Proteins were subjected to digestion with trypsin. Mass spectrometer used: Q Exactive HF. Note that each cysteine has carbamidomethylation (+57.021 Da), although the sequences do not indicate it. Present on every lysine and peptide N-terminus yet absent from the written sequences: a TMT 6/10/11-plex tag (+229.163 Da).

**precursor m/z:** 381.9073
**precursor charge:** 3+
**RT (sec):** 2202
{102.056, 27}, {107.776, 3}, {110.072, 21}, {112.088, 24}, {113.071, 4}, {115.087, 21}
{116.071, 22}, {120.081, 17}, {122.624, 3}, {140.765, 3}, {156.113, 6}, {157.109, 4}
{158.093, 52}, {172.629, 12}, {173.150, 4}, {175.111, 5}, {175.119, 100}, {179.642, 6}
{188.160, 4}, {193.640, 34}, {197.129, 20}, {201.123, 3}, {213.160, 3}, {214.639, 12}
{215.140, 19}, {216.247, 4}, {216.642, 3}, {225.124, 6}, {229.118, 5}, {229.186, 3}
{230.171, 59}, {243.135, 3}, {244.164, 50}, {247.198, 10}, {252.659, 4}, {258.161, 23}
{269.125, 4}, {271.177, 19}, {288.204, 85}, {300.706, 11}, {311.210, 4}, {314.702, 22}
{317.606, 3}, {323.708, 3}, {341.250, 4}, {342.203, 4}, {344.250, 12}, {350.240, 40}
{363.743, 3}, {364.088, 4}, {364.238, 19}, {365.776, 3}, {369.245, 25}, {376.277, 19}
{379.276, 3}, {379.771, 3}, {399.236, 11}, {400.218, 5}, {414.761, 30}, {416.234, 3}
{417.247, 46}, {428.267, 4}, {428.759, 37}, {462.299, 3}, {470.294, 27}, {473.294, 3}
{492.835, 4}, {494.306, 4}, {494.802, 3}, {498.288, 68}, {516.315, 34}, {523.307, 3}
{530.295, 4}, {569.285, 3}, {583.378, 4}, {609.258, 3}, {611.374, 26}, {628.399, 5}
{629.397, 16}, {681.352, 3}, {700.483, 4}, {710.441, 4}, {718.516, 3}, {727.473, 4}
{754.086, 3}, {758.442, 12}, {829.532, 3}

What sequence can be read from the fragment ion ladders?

Charge 3+ and m/z 381.9073 put the neutral mass of the precursor at 1142.700 Da.

y-ion series, C-terminus onward, starting at 19.018 (water plus a proton):
y1 175.119: +156.101 = R
y2 288.204: +113.085 = L/I
y3 417.247: +129.043 = E
y4 516.315: +99.068 = V
y5 629.397: +113.082 = L/I
y6 758.442: +129.045 = E
Last y -> MH+ (whole peptide): 385.27 = R with the terminal +229.16

b fragments, read from the N-terminus, starting with one proton (1.007):
b? 628.399: +627.392 = residues not identified by this step
b? 727.473: +99.074 = V
The gap from the last b ion to the whole peptide (MH+, less water) is 398.22, which corresponds to residues not identified by this step

It matches RELVELR, which is 1142.697 Da by calculation. These steps cannot tell L from I.

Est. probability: 99%
Ions assigned:
175.119 → y1
288.204 → y2
498.288 → b2-NH3
230.171 → tag ion
158.093 → y1-NH3
417.247 → y3
428.759 → b5++
193.640 → b1++
516.315 → y4
102.056 → Imm-E
611.374 → b3-NH3
112.088 → Imm-R-NH3
258.161 → b2++
314.702 → b3++
271.177 → y2-NH3
364.238 → b4++
215.140 → int. EL-CO
629.397 → y5
758.442 → y6
399.236 → y3-H2O
225.124 → int. EL-H2O
229.118 → int. VE
628.399 → b3
400.218 → y3-NH3
710.441 → b4-NH3
342.203 → int. ELV
727.473 → b4
157.109 → y1-H2O
213.160 → int. LV
243.135 → int. EL
201.123 → int. VE-CO